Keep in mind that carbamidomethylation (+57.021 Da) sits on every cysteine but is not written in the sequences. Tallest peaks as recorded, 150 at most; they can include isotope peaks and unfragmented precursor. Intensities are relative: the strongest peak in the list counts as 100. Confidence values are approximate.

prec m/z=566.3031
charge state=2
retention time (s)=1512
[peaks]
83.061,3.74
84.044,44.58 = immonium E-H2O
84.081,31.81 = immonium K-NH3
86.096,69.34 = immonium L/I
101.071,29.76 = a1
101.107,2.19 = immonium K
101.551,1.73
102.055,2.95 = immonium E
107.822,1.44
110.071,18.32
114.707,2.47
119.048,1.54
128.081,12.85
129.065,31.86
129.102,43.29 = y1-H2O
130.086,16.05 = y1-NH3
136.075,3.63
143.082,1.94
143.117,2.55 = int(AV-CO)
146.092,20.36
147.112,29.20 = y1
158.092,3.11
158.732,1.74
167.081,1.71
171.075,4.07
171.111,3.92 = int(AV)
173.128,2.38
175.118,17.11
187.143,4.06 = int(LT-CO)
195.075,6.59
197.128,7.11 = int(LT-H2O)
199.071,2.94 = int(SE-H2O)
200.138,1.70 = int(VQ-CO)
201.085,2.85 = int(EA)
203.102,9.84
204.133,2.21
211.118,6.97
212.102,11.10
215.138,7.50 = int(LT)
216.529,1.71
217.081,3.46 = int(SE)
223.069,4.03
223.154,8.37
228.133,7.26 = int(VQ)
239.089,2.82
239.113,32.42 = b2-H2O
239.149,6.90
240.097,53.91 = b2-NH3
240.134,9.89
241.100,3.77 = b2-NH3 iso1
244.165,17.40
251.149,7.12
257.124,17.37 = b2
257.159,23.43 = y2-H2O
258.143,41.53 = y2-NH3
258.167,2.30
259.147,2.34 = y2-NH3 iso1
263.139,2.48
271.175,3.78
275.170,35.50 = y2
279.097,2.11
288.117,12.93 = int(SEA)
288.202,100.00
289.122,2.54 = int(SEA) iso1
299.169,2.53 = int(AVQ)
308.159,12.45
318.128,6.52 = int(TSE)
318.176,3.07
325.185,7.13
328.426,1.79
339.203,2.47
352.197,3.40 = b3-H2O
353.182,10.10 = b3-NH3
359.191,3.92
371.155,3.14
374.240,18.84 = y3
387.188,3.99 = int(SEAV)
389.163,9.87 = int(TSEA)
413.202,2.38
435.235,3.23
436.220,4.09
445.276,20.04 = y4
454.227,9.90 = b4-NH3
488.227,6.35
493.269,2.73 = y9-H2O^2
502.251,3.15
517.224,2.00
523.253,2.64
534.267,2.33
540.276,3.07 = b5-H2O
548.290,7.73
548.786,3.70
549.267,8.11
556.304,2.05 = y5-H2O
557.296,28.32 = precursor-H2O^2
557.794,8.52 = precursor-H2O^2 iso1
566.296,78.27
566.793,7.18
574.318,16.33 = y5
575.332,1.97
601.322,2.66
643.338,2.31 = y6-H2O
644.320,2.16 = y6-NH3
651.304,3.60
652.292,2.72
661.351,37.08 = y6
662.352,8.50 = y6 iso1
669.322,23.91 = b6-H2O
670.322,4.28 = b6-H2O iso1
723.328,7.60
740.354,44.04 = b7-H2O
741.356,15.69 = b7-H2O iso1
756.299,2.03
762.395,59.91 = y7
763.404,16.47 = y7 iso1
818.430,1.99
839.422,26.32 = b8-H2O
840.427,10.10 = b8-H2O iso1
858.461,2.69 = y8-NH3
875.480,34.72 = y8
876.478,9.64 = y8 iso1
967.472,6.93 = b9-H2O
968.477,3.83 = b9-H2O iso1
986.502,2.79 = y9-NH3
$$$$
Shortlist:
#1 QQLTSEAVQK - 99%
Calculated mass: 1130.5932 Da; Mass error: -1.3 ppm; Explained intensity: 66%; Measured neutral mass: 1130.592 Da

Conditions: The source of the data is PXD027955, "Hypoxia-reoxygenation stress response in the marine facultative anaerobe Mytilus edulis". Sampled organism(s): Mytilus edulis. Protease: trypsin. The measurements were made on Q Exactive.